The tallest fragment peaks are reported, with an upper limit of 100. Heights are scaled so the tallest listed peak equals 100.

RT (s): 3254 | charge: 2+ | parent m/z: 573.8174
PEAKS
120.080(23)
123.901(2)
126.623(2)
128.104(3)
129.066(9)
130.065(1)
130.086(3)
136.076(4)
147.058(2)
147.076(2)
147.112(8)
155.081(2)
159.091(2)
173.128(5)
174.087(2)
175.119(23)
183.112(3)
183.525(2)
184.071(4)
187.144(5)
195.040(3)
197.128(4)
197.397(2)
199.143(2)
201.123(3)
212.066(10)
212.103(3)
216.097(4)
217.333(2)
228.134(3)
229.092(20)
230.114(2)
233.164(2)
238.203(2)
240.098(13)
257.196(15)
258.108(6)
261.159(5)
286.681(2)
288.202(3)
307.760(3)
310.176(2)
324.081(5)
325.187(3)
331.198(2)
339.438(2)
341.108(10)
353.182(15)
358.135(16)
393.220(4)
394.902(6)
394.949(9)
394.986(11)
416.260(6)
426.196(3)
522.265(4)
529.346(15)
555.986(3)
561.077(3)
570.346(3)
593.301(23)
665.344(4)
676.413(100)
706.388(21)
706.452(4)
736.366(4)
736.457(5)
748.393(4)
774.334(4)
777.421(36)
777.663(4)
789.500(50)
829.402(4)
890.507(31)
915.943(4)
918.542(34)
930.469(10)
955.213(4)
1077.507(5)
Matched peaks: 175.119 (y1 +R); 288.202 (y2 +I); 416.260 (y3 +Q); 529.346 (y4 +L); 676.413 (y5 +F); 789.500 (y6 +I); 918.542 (y7 +E); 229.092 (b2 +NN); 358.135 (b3 +E); 212.066 (b2-NH3); 341.108 (b3-NH3); 233.164 (int. IF-CO); 261.159 (int. IF); 120.080 (imm F)
Call: NNEIFLQIR (confidence 99%)
Theoretical neutral mass: 1145.6193 Da; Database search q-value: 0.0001

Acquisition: Sample species: Schistosoma mansoni. Dissected worm fragments were sonicated, denatured with RapiGest, reduced, alkylated and trypsin-digested; 700 ng of peptides per run were separated over a 90 min gradient on a Q Exactive HF in positive mode with Top16 DDA. The proteins were cleaved with trypsin. Instrument of acquisition: Q Exactive HF.